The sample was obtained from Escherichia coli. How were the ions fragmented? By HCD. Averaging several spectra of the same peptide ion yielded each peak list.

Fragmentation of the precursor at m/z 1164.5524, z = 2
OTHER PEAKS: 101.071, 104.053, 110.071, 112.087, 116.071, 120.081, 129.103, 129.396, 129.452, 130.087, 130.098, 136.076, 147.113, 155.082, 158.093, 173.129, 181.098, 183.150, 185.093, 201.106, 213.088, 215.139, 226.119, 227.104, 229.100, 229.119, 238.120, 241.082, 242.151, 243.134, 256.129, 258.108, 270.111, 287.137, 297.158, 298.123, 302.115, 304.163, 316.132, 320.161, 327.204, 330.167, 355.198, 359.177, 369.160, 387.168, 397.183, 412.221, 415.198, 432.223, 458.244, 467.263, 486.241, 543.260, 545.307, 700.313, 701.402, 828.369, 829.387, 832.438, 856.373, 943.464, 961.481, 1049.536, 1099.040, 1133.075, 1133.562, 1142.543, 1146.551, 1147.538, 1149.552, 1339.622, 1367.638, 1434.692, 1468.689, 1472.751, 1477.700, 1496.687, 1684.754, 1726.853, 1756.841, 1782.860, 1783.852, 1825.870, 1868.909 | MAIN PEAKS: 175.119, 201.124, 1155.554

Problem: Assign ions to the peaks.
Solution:
y1 +R	175.12
y2 +E	304.16
y3 +Q	432.22
y4 +L	545.31
y6 +GV	701.40
y7 +M	832.44
y8 +E	961.48
y20^2	1099.04
b2 +MP	229.10
b3 +S	316.13
b4 +A	387.17
b5 +V	486.24
b6 +G	543.26
b13	1367.64
b14 +E	1496.69
b16 +MG	1684.75
y1-NH3	158.09
y2-NH3	287.14
y3-NH3	415.20
y8-H2O	943.46
y13-NH3	1477.70
y16-NH3	1825.87
b3-H2O	298.12
b4-H2O	369.16
a2	201.11
a4	359.18
a5	458.24
a13	1339.62
a14	1468.69
p-H2O^2	1155.55
int. PS	185.09
int. TL	215.14
int. QP	226.12
int. PSA-H2O	238.12
int. LQ	242.15
int. PSA	256.13
int. QE	258.11
int. VGY	320.16
int. PSAV	355.20
int. PSAVG	412.22
Imm-Q	101.07
Imm-M	104.05
Imm-R-NH3	112.09
Imm-Y	136.08

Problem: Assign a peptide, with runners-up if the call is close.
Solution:
- MPSAVGYQPTLAEEMGVLQER and a sodium ion in place of a proton (+21.982 Da), position not fixed by the fragments [99%]

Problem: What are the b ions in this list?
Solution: b2, b3, b4, b5, b6, b13, b14 and b16.